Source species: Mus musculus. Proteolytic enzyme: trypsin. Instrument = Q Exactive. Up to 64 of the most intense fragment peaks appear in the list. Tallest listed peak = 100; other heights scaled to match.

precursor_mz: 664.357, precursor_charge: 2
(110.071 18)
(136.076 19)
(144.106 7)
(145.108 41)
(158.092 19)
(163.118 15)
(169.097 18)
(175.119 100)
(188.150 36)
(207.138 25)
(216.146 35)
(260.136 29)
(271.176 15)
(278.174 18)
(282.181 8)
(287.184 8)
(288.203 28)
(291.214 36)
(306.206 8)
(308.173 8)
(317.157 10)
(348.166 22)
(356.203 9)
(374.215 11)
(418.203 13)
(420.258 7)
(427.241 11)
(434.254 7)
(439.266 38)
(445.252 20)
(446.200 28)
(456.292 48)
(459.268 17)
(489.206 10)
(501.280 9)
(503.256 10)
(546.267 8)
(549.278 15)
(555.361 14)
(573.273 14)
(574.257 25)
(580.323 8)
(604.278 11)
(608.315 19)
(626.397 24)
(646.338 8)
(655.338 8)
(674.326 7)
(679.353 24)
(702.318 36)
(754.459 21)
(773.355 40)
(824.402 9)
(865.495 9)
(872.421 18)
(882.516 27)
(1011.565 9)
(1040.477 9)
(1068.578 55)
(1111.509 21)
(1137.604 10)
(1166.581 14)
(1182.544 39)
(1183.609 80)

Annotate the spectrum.
175.119: y1+ +R; 288.203: y2+ +L; 456.292: y4+ +PA; 555.361: y5+ +V; 626.397: y6+ +A; 754.459: y7+ +Q; 882.516: y8+ +Q; 1011.565: y9+ +E; 1068.578: y10+ +G; 260.136: b1+ +[iTRAQ4plex]-N[Deamidated]; 317.157: b2+ +G; 446.200: b3+ +E; 574.257: b4+ +Q; 702.318: b5+ +Q; 773.355: b6+ +A; 872.421: b7+ +V; 158.092: y1-NH3+; 271.176: y2-NH3+; 439.266: y4-NH3+; 865.495: y8-NH3+; 418.203: a3+; 546.267: a4+; 674.326: a5+; 169.097: int(PA); 282.181: int(PAL); 145.108: cleaved tag

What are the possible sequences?
[iTRAQ4plex]-N[Deamidated]GEQQAVPALR
Probability correct: 99%

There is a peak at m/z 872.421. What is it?
Assignment for m/z 872.421: b7+, i.e. the first 7 residues (NGEQQAV), charge 1+.

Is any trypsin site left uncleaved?
Zero missed sites.